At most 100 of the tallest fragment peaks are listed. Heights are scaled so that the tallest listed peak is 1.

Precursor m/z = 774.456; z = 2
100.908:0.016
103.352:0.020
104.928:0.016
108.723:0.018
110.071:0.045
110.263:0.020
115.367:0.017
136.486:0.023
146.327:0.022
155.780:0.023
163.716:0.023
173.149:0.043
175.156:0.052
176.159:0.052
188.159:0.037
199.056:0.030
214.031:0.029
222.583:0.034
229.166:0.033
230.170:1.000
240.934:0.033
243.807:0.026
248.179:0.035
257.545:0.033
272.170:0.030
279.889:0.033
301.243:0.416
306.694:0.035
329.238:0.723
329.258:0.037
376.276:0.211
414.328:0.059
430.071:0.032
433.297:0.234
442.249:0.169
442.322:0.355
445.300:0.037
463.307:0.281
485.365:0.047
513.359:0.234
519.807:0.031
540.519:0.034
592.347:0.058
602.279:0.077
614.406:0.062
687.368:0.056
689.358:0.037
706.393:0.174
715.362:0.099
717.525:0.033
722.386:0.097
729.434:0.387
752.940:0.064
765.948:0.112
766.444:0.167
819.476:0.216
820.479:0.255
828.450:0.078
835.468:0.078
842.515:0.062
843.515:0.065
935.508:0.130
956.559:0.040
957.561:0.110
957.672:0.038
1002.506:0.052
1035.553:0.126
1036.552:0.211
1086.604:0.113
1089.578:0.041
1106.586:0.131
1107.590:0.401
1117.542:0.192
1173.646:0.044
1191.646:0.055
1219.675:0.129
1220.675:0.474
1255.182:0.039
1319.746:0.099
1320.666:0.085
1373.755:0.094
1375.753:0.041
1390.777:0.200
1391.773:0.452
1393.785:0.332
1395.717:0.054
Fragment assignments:
y1 +K[TMT6plex]	376.276
y2 +S	463.307
y3 +E	592.347
y4 +N	706.393
y5 +I	819.476
y7 +TD	1035.553
y8 +A	1106.586
y9 +I	1219.675
b1 +[TMT6plex]-V	329.238
b2 +I	442.322
b3 +A	513.359
b4 +T	614.406
b5 +D	729.434
b6 +I	842.515
b7 +N	956.559
y2-H2O	445.300
a1	301.243
a2	414.328
a3	485.365
prec-NH3^2+	765.948
cleaved tag	230.170
prec-NH3^2+ isotope	766.444
b6 isotope	843.515
Candidates:
  [TMT6plex]-VIATDINESK[TMT6plex] (prob. 0.99)
Elemental formula: C62[13C]8H120N14[15N]2O22
Share of listed intensity explained: 48%
Bond coverage: 9 of 9
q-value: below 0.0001
Protein match: Dehydrogenase/reductase SDR family member 6 (BDH2, A0ABI8A0G2)
Position in protein: 34-43
Protein's organism: Felis catus
Order not fixed by the main ion series: none

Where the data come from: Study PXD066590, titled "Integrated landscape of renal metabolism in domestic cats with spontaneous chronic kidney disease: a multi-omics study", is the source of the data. The sample is from Felis catus. Conditions of this sample: material: kidney cortex. The protease used was trypsin. The mass spectrometer used for acquisition was Orbitrap Fusion Lumos.